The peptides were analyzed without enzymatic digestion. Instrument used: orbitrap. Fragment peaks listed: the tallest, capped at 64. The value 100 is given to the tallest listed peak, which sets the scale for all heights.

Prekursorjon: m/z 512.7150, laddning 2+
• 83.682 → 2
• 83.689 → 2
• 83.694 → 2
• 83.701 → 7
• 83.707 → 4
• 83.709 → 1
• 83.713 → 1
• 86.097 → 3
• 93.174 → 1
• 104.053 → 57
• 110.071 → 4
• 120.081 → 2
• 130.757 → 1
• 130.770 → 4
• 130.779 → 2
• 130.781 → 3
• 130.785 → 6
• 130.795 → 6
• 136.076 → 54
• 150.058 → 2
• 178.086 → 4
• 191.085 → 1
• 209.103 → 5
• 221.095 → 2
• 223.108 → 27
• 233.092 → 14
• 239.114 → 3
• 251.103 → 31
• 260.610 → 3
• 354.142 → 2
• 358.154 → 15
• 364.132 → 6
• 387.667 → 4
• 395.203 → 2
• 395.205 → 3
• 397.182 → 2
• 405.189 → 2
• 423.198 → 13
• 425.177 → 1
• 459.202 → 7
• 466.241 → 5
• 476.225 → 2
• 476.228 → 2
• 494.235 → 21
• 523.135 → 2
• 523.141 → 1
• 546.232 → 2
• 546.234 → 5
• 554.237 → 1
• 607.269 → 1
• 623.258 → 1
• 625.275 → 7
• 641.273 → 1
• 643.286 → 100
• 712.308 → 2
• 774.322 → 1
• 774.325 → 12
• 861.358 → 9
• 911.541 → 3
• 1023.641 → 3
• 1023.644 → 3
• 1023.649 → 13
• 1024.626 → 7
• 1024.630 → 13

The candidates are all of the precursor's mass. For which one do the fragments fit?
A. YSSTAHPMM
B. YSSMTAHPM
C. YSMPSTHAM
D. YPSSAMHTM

Answer: C

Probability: 99%
Annotated peaks: 104.053 immonium M; 110.071 immonium H; 136.076 immonium Y; 150.058 y1; 209.103 HA internal; 221.095 y2; 223.108 a2; 233.092 b2-H2O; 239.114 TH internal; 251.103 b2; 358.154 y3; 364.132 b3-H2O; 387.667 y7²⁺; 397.182 STHA internal; 423.198 PSTH internal; 459.202 y4; 494.235 PSTHA internal; 546.234 y5; 625.275 y6-H2O; 643.286 y6; 774.325 y7; 861.358 y8